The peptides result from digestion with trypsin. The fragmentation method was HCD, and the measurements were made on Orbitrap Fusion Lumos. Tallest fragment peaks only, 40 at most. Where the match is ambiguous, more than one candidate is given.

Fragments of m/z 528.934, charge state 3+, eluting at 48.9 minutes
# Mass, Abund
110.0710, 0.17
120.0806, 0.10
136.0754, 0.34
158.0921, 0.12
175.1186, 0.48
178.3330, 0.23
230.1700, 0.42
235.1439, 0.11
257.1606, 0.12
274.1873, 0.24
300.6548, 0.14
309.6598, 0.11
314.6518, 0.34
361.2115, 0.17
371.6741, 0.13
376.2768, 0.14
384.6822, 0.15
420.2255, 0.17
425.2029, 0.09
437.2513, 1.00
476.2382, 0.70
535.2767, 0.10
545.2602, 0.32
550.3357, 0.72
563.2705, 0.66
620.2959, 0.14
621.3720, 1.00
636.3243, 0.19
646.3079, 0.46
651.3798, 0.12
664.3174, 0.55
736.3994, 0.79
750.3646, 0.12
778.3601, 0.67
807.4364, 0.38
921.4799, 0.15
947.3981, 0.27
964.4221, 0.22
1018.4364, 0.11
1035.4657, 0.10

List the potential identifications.
(tmt)-MDSTNADALYVR
Assignment confidence: 99%

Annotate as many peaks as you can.
Imm-Y at 136.08, y_1-NH3 at 158.09, y_1 at 175.12, tag ion at 230.17, y_2-NH3 at 257.16, y_2 at 274.19, b_1 at 361.21, y_3-NH3 at 420.23, y_3 at 437.25, b_2 at 476.24, a_3 at 535.28, b_3-H2O at 545.26, y_4 at 550.34, b_3 at 563.27, y_5 at 621.37, a_4 at 636.32, b_4-H2O at 646.31, b_4 at 664.32, y_6 at 736.40, a_5 at 750.36, b_5 at 778.36, y_7 at 807.44, y_8 at 921.48, b_7-NH3 at 947.40, b_7 at 964.42, b_8-NH3 at 1018.44, b_8 at 1035.47